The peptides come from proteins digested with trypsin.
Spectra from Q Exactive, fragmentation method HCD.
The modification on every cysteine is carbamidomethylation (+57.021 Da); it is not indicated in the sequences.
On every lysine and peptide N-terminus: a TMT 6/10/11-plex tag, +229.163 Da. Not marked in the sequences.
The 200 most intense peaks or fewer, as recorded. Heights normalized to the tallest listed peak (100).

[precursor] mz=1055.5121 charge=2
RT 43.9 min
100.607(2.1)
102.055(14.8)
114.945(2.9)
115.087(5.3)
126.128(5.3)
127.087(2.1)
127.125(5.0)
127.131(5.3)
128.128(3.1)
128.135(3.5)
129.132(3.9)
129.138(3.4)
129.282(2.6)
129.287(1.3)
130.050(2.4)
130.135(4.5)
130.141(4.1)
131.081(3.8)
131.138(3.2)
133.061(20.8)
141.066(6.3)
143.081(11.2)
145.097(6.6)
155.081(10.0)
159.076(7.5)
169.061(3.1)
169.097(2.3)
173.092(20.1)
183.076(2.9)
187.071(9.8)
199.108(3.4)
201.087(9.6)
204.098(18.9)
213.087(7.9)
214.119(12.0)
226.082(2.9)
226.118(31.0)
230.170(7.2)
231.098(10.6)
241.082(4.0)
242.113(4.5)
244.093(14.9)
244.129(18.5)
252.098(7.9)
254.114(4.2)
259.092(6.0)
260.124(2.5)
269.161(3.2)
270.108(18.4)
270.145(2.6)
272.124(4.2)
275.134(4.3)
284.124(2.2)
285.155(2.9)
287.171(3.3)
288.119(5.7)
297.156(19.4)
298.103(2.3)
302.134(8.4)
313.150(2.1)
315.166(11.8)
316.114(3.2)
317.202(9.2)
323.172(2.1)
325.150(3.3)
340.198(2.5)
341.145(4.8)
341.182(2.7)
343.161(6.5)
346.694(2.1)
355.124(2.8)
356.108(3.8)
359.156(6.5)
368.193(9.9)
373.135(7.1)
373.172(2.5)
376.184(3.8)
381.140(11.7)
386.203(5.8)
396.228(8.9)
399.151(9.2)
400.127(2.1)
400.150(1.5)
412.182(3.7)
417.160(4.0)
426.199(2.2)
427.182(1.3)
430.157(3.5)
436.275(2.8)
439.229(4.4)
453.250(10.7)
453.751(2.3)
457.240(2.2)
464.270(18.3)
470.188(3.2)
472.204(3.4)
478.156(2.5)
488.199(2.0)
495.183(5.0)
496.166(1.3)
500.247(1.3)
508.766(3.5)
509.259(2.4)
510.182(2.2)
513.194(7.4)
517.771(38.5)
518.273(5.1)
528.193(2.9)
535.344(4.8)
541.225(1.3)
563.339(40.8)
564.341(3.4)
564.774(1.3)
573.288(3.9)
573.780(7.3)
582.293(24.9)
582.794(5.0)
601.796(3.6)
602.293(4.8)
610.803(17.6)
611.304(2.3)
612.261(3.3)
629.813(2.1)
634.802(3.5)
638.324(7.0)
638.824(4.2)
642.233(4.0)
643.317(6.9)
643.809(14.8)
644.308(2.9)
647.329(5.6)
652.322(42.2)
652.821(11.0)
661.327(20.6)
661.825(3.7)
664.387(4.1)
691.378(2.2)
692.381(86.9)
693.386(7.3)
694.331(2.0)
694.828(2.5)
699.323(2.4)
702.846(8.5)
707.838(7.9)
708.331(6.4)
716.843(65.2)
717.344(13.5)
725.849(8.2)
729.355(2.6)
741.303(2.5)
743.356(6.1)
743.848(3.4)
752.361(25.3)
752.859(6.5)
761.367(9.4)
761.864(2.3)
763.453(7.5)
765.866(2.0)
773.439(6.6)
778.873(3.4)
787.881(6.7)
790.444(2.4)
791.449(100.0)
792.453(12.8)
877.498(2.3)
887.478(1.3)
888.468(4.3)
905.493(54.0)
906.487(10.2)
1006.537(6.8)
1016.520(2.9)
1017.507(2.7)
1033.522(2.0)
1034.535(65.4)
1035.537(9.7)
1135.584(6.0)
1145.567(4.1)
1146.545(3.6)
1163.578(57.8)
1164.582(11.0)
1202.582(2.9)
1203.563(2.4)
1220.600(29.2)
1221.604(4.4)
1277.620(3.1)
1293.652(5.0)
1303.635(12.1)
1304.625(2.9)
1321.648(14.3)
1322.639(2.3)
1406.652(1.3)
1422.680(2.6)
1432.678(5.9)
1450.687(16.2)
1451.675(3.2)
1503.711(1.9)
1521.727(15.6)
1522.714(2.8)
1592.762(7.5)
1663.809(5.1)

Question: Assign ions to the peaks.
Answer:
133.061: y1
204.098: y2
275.134: y3
376.184: y4
317.202: b1
464.270: b2
563.339: b3
692.381: b4
791.449: b5
905.493: b6
1034.535: b7
1163.578: b8
1220.600: b9
1321.648: b10
1450.687: b11
1521.727: b12
1592.762: b13
1663.809: b14
187.071: y2-NH3
359.156: y4-NH3
500.247: y6-H2O
773.439: b5-H2O
887.478: b6-H2O
888.468: b6-NH3
1016.520: b7-H2O
1017.507: b7-NH3
1145.567: b8-H2O
1146.545: b8-NH3
1202.582: b9-H2O
1203.563: b9-NH3
1303.635: b10-H2O
1432.678: b11-H2O
1503.711: b12-H2O
436.275: a2
535.344: a3
664.387: a4
763.453: a5
877.498: a6
1006.537: a7
1135.584: a8
1293.652: a10
115.087: internal AA-CO
131.081: internal GT-CO
141.066: internal GT-H2O
143.081: internal AA
145.097: internal AT-CO
155.081: internal AT-H2O
159.076: internal GT
173.092: internal AT
183.076: internal EA-H2O
201.087: internal EA
213.087: internal TE-H2O
214.119: internal VN
226.082: internal NE-H2O
226.118: internal AAT-H2O
231.098: internal TE
241.082: internal EE-H2O
244.093: internal NE
244.129: internal AAT
254.114: internal EAA-H2O
259.092: internal EE
270.108: internal EGT-H2O
272.124: internal EAA
284.124: internal TEA-H2O
285.155: internal AAAA
288.119: internal EGT
298.103: internal EEG-H2O
302.134: internal TEA
315.166: internal AAAT
316.114: internal EEG
325.150: internal EVN-H2O
343.161: internal EVN
355.124: internal NEE-H2O
373.135: internal NEE
373.172: internal TEAA
417.160: internal EEGT
430.157: internal NEEG
472.204: internal EVNE
102.055: Imm-E
230.170: whole tag
126.128: reporter
127.125: reporter
127.131: reporter
128.128: reporter
128.135: reporter
129.132: reporter
129.138: reporter
130.135: reporter
130.141: reporter
131.138: reporter
564.341: b3 isotope
693.386: b4 isotope
792.453: b5 isotope
1035.537: b7 isotope
1164.582: b8 isotope
1221.604: b9 isotope

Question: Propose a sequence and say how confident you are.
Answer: SFVEVNEEGTEAAAATAAN
Confidence: almost certain, 99%

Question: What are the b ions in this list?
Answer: b1, b2, b3, b4, b5, b6, b7, b8, b9, b10, b11, b12, b13 and b14.